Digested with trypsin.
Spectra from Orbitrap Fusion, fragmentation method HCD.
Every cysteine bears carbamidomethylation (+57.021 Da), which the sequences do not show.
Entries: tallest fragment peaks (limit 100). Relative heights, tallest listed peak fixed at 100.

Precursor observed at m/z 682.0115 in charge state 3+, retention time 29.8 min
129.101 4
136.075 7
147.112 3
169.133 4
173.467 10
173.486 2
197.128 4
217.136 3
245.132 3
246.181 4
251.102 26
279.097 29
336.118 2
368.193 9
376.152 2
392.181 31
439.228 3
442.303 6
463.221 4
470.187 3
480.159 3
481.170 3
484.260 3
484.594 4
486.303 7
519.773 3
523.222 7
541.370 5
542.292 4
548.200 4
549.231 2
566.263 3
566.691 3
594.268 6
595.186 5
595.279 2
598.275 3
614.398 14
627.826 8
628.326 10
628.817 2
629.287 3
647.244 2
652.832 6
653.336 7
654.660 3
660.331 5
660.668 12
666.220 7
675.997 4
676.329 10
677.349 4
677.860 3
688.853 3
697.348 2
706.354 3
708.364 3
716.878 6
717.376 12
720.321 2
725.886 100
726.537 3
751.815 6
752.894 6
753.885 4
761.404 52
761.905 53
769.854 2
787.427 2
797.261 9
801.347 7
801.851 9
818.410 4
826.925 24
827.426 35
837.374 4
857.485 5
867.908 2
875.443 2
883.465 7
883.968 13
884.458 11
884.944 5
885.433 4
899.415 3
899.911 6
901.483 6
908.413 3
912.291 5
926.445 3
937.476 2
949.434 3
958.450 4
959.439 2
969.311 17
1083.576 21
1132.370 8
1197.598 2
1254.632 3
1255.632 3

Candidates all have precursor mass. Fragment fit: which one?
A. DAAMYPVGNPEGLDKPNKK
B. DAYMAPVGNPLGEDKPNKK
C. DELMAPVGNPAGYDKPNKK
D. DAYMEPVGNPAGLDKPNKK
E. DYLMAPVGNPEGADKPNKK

E

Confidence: 99%
Peaks accounted for: 725.886 = y(14)^2, 761.905 = y(15)^2 M+1, 761.404 = y(15)^2, 827.426 = y(16)^2 M+1, 392.181 = b(3), 279.097 = b(2), 251.102 = a(2), 826.925 = y(16)^2, 1083.576 = y(10), 614.398 = y(5), 883.968 = y(17)^2 M+1, 717.376 = y(14)-17^2, 676.329 = precursor-17^3, 628.326 = y(12)^2 M+1, 368.193 = internal-PVGN, 627.826 = y(12)^2, 486.303 = y(4), 523.222 = b(4), 136.075 = imm(Y), 883.465 = y(17)^2, 752.894 = y(15)-17^2, 716.878 = y(14)-18^2, 857.485 = y(8), 129.101 = y(1)-18, 818.410 = y(16)-17^2, 169.133 = internal-PV-28, 197.128 = internal-PV, 542.292 = y(10)^2, 147.112 = y(1), 1255.632 = y(12) M+1, 217.136 = internal-LM-28, 1254.632 = y(12), 470.187 = internal-PEGAD, 245.132 = internal-LM
Likely also present: KM(+15.99)EDLSPSTHNMDVPVVK (3+, m/z 681.67): 246.181 = y(2), 442.303 = y(4), 541.370 = y(5), 720.321 = b(6), 901.483 = y(8)